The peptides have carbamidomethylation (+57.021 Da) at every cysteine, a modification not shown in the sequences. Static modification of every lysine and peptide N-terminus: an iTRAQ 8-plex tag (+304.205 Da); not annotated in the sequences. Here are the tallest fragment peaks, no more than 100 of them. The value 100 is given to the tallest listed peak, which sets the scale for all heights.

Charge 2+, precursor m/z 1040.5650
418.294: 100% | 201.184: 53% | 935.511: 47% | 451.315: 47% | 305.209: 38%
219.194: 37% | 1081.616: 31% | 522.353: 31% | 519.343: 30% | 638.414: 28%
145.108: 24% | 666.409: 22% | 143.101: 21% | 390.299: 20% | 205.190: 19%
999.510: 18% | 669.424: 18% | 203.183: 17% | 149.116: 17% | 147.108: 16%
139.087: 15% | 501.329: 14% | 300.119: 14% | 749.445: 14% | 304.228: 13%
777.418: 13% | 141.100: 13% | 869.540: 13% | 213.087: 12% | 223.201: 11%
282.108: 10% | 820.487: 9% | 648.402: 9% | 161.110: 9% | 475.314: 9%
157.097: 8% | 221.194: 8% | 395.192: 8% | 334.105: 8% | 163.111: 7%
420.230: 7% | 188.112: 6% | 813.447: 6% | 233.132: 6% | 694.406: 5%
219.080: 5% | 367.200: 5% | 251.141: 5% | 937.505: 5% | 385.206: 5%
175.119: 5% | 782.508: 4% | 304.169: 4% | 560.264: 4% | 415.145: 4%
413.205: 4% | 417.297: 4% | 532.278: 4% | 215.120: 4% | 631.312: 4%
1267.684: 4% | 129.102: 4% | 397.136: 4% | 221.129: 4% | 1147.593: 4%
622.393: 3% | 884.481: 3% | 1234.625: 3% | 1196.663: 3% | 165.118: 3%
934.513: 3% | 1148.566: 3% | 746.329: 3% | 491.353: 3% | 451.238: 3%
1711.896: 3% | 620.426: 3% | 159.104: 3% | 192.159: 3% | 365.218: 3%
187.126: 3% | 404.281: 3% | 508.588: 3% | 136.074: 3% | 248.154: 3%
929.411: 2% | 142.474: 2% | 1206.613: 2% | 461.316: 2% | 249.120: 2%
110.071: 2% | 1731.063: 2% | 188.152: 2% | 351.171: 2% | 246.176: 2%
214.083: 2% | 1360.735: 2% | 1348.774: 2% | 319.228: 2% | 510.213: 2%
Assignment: ITFM[Oxidation]ADPDSLFAK
Estimated probability: 99%
Mods: oxidation on M4 | Chemical formula: C81[13C]14H150N20[15N]2O27S | Monoisotopic mass: 2079.1172 Da | Precursor error: -0.8 ppm | Matched intensity: 49% | Order taken from the database: P7-D8
Ion assignments: {"y1": 451.315, "y2": 522.353, "y3": 669.424, "y4": 782.508, "y5": 869.540, "y7": 1081.616, "y8": 1196.663, "y9": 1267.684, "b1": 418.294, "b2": 519.343, "b3": 666.409, "b4": 813.447, "b5": 884.481, "b6": 999.510, "b2-H2O": 501.329, "b3-H2O": 648.402, "b4-CH4SO": 749.445, "b5-CH4SO": 820.487, "b6-CH4SO": 935.511, "b8-CH4SO": 1147.593, "b9-CH4SO": 1234.625, "a1": 390.299, "a2": 491.353, "a3": 638.414, "internal-PDS-H2O": 282.108, "internal-PDS": 300.119, "internal-M[Oxidation]AD": 334.105, "internal-PDSL": 413.205, "internal-DPDS": 415.145}

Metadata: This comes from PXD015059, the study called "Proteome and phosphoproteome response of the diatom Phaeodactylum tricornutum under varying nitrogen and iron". The sample is from Phaeodactylum tricornutum. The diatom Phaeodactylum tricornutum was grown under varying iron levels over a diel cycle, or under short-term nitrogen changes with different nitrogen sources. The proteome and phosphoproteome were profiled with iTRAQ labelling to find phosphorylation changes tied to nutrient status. Experimental condition: material: cells. Digestion protease: trypsin. Instrument: LTQ Orbitrap Velos.